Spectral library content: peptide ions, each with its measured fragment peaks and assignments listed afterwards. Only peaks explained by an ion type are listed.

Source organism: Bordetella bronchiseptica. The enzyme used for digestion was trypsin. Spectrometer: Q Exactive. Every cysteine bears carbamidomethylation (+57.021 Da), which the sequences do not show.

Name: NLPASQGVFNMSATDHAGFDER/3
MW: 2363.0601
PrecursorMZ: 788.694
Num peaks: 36
101.071 11 Q immonium
102.056 8 E immonium
104.053 9 M immonium
110.072 24 H immonium
120.081 41 F immonium
141.102 45 PA-CO internal
158.092 7 y1-NH3
159.077 6 AS internal
169.098 46 PA internal
175.119 33 y1
200.140 100 a2
216.098 12 SQ internal
228.135 27 b2
238.118 6 PAS-H2O internal
247.145 12 VF internal
256.128 23 PAS internal
262.119 8 FN internal
273.119 11 SQG internal
304.162 85 y2
325.187 11 b3
344.155 7 ASQG internal
384.189 11 PASQ internal
419.188 7 y3
441.210 8 PASQG internal
540.277 7 PASQGV internal
623.281 16 y5
694.318 25 y6
831.376 32 y7
946.389 19 y8
1047.449 15 y9
1118.492 12 y10
1205.516 13 y11
1206.523 14 y11 isotope
1336.548 9 y12
1450.614 7 y13
1597.650 12 y14
Confidence in the match: very high

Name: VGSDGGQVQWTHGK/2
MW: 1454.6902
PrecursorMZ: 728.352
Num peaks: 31
101.071 13 Q immonium
110.072 51 H immonium
115.051 9 GG internal
129.103 73 a2
130.086 26 y1-NH3
139.087 12 b2-H2O
147.113 23 y1
157.097 47 b2
186.086 12 GQ internal
186.124 24 y2-H2O
195.087 17 HG internal
204.135 100 y2
228.136 9 QV internal
239.113 11 TH internal
242.077 13 GSD-H2O internal
243.108 13 GGQ internal
244.130 13 b3
260.089 11 GSD internal
341.192 51 y3
358.135 9 DGGQ internal
359.155 13 b4
442.240 32 y4
601.254 12 b7
611.283 9 y5-NH3
628.321 31 y5
738.371 19 y6-H2O
739.351 17 y6-NH3
756.374 18 y6
855.450 34 y7
1040.515 15 y9
1097.548 17 y10
Confidence in the match: very high

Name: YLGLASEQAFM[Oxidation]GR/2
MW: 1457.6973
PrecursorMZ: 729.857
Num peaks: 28
101.071 14 Q immonium
102.055 10 E immonium
120.081 14 F immonium
136.076 100 Y immonium
141.066 7 AS-H2O internal
143.118 15 LG-CO internal
158.093 16 y1-NH3
159.077 6 AS internal
171.113 16 LG internal
175.119 31 y1
232.140 8 y2
242.149 9 GLA internal
249.160 69 a2
277.155 34 b2
284.197 7 LGL internal
334.177 44 b3
526.243 6 y4
533.279 7 y5-CH4SO
597.282 8 y5
661.341 9 y6-CH4SO
725.337 8 y6
854.385 8 y7
877.415 27 y8-CH4SO
941.409 17 y8
948.451 31 y9-CH4SO
1012.451 22 y9
1118.564 26 y11-CH4SO
1182.555 13 y11
Confidence in the match: very high

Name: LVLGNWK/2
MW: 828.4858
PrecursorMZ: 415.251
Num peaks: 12
129.102 13 y1-H2O
130.086 10 y1-NH3
147.113 8 y1
159.092 32 W immonium
171.113 16 LG internal
185.165 100 a2
213.160 19 b2
285.156 19 LGN internal
333.192 23 y2
504.256 22 y4
600.317 7 y5-NH3
617.344 31 y5
Confidence in the match: high